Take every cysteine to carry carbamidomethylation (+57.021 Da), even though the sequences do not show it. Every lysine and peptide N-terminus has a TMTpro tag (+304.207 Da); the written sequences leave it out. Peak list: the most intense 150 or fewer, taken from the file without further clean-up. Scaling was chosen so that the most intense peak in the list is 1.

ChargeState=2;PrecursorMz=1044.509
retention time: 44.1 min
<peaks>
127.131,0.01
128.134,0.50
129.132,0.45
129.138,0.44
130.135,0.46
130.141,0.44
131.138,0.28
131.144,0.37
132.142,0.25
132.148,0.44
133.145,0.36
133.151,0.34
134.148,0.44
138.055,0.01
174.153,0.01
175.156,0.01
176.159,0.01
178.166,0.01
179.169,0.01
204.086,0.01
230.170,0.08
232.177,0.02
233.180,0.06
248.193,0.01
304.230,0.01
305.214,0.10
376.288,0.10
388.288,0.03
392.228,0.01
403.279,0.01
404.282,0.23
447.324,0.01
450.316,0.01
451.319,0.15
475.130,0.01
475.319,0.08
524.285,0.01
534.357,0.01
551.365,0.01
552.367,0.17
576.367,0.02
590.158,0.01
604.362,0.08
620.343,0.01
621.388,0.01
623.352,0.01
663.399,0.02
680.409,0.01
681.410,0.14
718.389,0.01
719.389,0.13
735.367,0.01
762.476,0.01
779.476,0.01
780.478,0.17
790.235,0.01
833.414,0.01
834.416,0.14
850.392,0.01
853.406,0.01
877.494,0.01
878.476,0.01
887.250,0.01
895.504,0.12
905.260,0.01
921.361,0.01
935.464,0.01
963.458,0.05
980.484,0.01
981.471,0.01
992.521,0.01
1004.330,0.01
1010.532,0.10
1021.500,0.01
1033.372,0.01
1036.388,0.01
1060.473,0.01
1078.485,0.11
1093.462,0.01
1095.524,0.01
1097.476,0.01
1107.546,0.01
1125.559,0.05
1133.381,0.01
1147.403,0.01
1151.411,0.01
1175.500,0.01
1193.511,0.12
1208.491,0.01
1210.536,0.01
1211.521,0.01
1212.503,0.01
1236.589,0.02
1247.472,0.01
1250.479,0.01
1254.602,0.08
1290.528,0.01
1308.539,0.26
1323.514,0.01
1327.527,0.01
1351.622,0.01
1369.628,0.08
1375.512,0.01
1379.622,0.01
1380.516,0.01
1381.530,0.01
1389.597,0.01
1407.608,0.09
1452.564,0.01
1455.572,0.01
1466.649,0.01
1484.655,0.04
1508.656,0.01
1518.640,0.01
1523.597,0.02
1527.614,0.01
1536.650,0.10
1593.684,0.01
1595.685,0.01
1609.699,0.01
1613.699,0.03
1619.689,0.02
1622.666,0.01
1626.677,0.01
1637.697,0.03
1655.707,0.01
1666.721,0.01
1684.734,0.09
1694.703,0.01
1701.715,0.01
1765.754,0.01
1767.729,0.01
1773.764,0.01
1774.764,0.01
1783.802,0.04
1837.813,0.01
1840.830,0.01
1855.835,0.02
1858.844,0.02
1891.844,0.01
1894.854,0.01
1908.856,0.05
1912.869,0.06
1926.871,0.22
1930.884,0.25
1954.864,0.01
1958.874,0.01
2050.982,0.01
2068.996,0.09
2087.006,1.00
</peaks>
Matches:
  VAEDDEDDDVETK | 99%
Modified residues: only the fixed ones | Explained intensity: 76% | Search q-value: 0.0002 | Neutral mass: 2087.003 Da | Order not shown by the fragments: none
Peak annotations: 127.131 reporter ion; 128.134 reporter ion; 129.132 reporter ion; 129.138 reporter ion; 130.135 reporter ion; 130.141 reporter ion; 131.138 reporter ion; 131.144 reporter ion; 132.142 reporter ion; 132.148 reporter ion; 133.145 reporter ion; 133.151 reporter ion; 134.148 reporter ion; 305.214 intact tag; 376.288 a1+; 404.282 b1+; 447.324 a2+; 451.319 y1+; 475.130 DDED internal; 475.319 b2+; 534.357 y2-H2O+; 552.367 y2+; 576.367 a3+; 604.362 b3+; 663.399 y3-H2O+; 681.410 y3+; 719.389 b4+; 780.478 y4+; 834.416 b5+; 877.494 y5-H2O+; 878.476 y5-NH3+; 895.504 y5+; 935.464 a6+; 963.458 b6+; 992.521 y6-H2O+; 1010.532 y6+; 1060.473 b7-H2O+; 1078.485 b7+; 1107.546 y7-H2O+; 1125.559 y7+; 1175.500 b8-H2O+; 1193.511 b8+; 1236.589 y8-H2O+; 1254.602 y8+; 1290.528 b9-H2O+; 1308.539 b9+; 1351.622 y9-H2O+; 1369.628 y9+; 1389.597 b10-H2O+; 1407.608 b10+; 1466.649 y10-H2O+; 1484.655 y10+; 1508.656 a11+; 1518.640 b11-H2O+; 1536.650 b11+; 1595.685 y11-H2O+; 1609.699 a12+; 1613.699 y11+; 1619.689 b12-H2O+; 1637.697 b12+; 1666.721 y12-H2O+; 1684.734 y12+

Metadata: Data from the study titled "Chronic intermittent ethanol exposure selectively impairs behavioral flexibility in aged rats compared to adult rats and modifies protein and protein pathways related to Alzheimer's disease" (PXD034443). This sample is of Rattus norvegicus origin. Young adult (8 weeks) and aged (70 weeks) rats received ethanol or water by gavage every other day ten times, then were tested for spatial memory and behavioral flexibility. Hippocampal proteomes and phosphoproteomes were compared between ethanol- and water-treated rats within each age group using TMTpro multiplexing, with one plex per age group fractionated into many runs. Sample conditions: material: hippocampus; time: aged (70 weeks old at start); tmt mix: ethanol gavage and water gavage rats; fraction: 24. Protease: trypsin. The spectra were recorded on Q Exactive HF.